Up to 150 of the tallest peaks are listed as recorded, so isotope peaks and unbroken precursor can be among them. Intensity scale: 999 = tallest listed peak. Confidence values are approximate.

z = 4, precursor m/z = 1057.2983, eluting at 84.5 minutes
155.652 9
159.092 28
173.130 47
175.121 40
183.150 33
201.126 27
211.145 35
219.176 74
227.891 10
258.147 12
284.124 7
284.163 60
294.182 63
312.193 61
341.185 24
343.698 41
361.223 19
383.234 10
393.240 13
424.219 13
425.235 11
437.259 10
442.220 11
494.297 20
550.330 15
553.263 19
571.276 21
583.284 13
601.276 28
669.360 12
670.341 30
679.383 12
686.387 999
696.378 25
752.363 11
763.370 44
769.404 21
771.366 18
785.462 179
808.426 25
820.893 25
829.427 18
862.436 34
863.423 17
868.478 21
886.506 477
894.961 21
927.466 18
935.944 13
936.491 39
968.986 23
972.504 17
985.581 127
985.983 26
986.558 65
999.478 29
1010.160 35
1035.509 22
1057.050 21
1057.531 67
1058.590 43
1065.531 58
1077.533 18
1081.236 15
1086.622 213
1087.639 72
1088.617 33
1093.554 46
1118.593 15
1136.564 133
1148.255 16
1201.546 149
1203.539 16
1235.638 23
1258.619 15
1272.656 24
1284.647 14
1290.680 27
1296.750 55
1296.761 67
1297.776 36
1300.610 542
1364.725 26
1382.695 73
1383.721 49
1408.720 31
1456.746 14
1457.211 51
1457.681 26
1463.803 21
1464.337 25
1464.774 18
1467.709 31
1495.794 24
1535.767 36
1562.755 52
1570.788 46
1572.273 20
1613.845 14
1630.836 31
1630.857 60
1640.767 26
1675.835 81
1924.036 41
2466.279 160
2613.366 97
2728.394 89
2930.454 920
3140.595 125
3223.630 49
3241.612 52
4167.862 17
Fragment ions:
175.12,y1 +R
361.22,y3 +VS
686.39,y6 +PVE
343.70,y6²⁺
785.46,y7 +V
393.24,y7²⁺
886.51,y8 +T
985.58,y9 +V
1086.62,y10 +T
1296.75,y12 +PI
1613.85,y15 +DSD
1463.80,y27²⁺
201.13,b2 +VT
696.38,b7
999.48,b10 +TSD
1201.55,b12 +SD
601.28,b12²⁺
1300.61,b13 +V
771.37,b16²⁺ +PSG
1640.77,b17 +V
820.89,b17²⁺
935.94,b19²⁺ +TE
2466.28,b24
2613.37,b25 +F
2728.39,b26 +D
2930.45,b28 +SD
3140.60,b30 +PI
1570.79,b30²⁺
3241.61,b31 +T
1081.24,b31³⁺
669.36,y6-NH3
284.16,b3-H2O
383.23,b4-H2O
1456.75,b28-H2O²⁺
1457.21,b28-NH3²⁺
3223.63,b31-H2O
173.13,a2
183.15,int. PI-CO
211.15,int. PI
258.15,int. VAS
294.18,int. PIT-H2O
312.19,int. PIT
341.19,int. VPSG
571.28,int. PSGVTE
Best hit: VTTVASHTSDSDVPSGVTEVVVK(cam)LFDSDPITVTVPVEVSR
Confidence: very low

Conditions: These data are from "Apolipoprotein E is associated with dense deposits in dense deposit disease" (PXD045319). Species of origin: Homo sapiens. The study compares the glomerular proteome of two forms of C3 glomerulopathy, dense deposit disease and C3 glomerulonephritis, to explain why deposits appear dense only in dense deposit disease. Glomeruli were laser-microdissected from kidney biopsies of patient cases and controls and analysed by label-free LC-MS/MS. Sample details: material: laser-microdissected glomeruli (FFPE kidney biopsy); clinical group: dense deposit disease. Digest: trypsin.